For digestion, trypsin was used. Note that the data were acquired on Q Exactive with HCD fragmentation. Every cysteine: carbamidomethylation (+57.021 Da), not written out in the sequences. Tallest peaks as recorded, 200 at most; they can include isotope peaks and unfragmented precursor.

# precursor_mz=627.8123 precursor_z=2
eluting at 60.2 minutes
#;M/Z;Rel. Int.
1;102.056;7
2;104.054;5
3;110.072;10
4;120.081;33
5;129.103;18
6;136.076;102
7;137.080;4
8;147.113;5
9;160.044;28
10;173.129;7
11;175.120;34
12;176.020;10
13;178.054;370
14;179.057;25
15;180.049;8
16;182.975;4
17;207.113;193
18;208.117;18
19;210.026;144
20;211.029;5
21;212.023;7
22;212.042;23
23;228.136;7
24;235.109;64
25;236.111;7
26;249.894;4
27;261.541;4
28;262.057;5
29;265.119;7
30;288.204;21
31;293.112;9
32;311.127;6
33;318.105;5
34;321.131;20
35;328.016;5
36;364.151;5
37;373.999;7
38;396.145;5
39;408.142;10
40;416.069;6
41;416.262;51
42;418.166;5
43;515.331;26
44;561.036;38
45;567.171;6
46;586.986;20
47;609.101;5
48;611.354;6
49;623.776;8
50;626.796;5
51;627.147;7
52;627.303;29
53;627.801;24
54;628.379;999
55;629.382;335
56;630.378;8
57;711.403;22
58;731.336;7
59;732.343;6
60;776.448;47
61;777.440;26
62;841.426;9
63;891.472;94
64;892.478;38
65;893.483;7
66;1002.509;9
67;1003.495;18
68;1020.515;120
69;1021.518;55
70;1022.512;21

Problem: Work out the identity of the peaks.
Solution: 175.120 = y(1) +R | 288.204 = y(2) +L | 416.262 = y(3) +Q | 515.331 = y(4) +V | 776.448 = y(6) +FN | 891.472 = y(7) +D | 1020.515 = y(8) +E | 235.109 = b(2) +AY | 364.151 = b(3) +E | 1002.509 = y(8)-H2O | 1003.495 = y(8)-NH3 | 207.113 = a(2) | 228.136 = internal VQ | 265.119 = internal YE-CO | 293.112 = internal YE | 408.142 = internal YED | 102.056 = Imm-E | 120.081 = Imm-F | 136.076 = Imm-Y | 137.080 = Imm-Y 13C | 208.117 = a(2) 13C | 236.111 = b(2) 13C | 892.478 = y(7) 13C | 893.483 = y(7) 13C2 | 1021.518 = y(8) 13C | 1022.512 = y(8) 13C2

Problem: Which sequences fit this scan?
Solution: AYEDFNVQLR (99%)

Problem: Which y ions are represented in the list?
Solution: y1, y2, y3, y4, y6, y7 and y8.

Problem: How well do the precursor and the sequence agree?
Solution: The error is +4.8 ppm, given a calculated m/z of 627.8093.

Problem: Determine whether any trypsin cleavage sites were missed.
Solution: There are none.